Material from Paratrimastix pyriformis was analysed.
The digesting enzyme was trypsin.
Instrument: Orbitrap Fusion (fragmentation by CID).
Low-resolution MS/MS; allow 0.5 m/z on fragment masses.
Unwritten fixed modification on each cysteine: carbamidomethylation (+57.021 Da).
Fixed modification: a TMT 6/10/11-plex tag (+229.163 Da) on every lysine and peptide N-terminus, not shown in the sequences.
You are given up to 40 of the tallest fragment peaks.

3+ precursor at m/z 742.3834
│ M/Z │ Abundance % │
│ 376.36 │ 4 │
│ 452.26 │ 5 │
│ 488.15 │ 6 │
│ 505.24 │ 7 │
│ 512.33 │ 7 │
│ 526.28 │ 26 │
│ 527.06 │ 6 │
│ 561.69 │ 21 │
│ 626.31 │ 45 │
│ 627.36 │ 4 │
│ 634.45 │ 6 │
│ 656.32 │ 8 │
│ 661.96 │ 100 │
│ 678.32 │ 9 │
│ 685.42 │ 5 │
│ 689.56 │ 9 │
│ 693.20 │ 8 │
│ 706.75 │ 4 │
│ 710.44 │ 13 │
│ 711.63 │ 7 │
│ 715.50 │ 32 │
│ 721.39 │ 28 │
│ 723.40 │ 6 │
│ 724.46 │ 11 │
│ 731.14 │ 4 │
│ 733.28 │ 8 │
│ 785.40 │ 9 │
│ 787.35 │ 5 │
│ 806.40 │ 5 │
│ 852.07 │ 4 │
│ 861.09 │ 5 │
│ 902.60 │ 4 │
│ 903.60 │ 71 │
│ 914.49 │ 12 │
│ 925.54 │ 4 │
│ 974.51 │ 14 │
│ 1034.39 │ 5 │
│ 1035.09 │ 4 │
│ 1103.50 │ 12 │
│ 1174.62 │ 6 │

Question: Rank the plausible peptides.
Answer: ETPVEEHAEAPATEEK
Confidence in the match: confident

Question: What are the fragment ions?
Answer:
376.36  y1
452.26  y6 2+
505.24  y2
526.28  b7 2+
561.69  b8 2+
626.31  b9 2+
634.45  y3
661.96  b10 2+
710.44  b11 2+
785.40  b5 or y12 2+
787.35  b13-H2O 2+
806.40  y5
852.07  b14-H2O 2+
861.09  b14 2+
903.60  y6
914.49  b6
974.51  y7
1103.50  y8
1174.62  y9

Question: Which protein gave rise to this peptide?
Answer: Hyaluronan/mRNA-binding protein domain-containing protein (PAPYR_10430, A0ABQ8U5Z8), residues 111 to 126.

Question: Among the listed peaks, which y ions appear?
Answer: y1, y2, y3, y5, y6, y7, y8 and y9.